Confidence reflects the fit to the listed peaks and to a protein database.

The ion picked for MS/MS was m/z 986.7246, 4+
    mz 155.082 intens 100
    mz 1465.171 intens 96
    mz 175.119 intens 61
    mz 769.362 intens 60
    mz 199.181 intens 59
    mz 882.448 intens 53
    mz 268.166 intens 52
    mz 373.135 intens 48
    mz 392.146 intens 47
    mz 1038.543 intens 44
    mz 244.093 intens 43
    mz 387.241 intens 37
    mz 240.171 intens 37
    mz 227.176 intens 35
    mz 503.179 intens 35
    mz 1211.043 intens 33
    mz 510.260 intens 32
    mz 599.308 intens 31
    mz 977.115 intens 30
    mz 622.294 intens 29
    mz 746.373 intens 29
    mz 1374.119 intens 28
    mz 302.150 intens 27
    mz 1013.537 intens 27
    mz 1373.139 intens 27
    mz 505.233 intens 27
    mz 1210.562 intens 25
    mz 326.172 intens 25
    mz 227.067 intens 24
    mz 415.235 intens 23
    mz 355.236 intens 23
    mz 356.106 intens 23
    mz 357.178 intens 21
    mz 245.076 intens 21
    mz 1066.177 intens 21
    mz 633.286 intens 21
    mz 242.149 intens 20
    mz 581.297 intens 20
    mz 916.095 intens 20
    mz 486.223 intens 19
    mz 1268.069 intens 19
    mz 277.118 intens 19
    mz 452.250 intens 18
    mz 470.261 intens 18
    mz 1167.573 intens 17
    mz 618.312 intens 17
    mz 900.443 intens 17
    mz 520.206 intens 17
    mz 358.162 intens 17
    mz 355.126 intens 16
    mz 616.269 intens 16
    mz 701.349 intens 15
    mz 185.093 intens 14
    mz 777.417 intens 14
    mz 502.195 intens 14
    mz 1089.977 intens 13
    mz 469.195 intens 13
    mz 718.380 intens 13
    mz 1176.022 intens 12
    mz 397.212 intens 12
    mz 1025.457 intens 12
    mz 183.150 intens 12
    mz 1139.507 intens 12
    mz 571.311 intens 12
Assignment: LLQDEFPGIPSPLDAAVECHRGECQAEGVLFFQGDR, probability 0.90
Modifications: none
Chemical formula: C173H263N47O55S2
Monoisotopic mass: 3942.8669 Da
Precursor error: +0.6 ppm
Explained intensity: 54%
Taxon: Homo sapiens
Residues whose order the peaks leave open: P7-G8, P10-S11, P12-A15, A16-A26, G28-V29, F32-D35
Peaks accounted for: y1 175.119 | a2 199.181 | b2 227.176 | AAV internal 242.149 | PGI internal 268.166 | FPG internal 302.150 | PLD internal 326.172 | QDE-H2O internal 355.126 | b3 355.236 | LQD internal 357.178 | QDE internal 373.135 | DEF internal 392.146 | PLDA internal 397.212 | FPGI internal 415.235 | b4-H2O 452.250 | b4 470.261 | LQDE internal 486.223 | PSPLD internal 510.260 | QDEF internal 520.206 | a5 571.311 | b5-H2O 581.297 | b5 599.308 | y5 622.294 | a6 718.380 | b6 746.373 | y6 769.362 | y7 882.448 | b8 900.443 | b9 1013.537 | y9 1038.543 | y10 1167.573 | y21²⁺ 1176.022 | y25²⁺ 1374.119

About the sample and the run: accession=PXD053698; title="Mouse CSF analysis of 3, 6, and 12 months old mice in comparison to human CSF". Organisms in this study: Homo sapiens and Mus musculus. The protease here was trypsin. Note that the data were acquired on Q Exactive with HCD fragmentation.